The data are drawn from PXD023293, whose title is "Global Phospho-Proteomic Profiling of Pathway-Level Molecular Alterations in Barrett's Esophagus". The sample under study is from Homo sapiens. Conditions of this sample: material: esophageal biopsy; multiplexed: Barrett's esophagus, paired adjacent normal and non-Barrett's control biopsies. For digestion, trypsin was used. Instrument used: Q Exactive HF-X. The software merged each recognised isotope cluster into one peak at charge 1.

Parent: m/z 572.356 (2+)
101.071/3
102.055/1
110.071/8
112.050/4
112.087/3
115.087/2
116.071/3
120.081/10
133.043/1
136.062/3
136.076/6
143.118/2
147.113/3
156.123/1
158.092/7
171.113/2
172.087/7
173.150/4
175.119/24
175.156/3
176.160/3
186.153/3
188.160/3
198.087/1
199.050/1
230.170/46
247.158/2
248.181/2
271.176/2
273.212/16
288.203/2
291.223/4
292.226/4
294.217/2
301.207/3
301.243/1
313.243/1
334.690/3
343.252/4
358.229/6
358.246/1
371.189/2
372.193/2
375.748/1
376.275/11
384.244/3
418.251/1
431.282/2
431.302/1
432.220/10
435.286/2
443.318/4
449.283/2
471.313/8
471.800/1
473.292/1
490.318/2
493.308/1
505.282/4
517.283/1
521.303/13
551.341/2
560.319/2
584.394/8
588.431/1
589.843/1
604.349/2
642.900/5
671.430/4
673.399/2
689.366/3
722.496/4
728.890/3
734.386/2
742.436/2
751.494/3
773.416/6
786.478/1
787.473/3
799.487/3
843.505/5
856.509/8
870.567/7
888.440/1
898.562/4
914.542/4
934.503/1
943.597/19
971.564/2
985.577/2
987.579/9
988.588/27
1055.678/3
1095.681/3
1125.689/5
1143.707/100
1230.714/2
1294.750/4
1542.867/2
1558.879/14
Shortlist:
1. [TMT6plex]-AGILSQGLR | confident
PTMs: a TMT 6/10/11-plex tag on the N-terminus
Cleavages seen: 8 of 8
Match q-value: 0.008
From protein: Poly [ADP-ribose] polymerase 1 (PARP1, P09874)
Residues: 870-878
Measured neutral mass: 1142.697 Da
Residues whose order the peaks leave open: none
Fragment assignments: 101.071 (immonium Q), 112.087 (immonium R-NH3), 158.092 (y1-NH3), 175.119 (y1), 230.170 (tag ion), 271.176 (y2-NH3), 273.212 (a1), 288.203 (y2), 301.207 (b1), 358.229 (b2), 443.318 (a3), 471.313 (b3), 560.319 (y5), 584.394 (b4), 671.430 (b5), 673.399 (y6), 786.478 (y7), 799.487 (b6), 843.505 (y8), 856.509 (b7), 1143.707 (parent)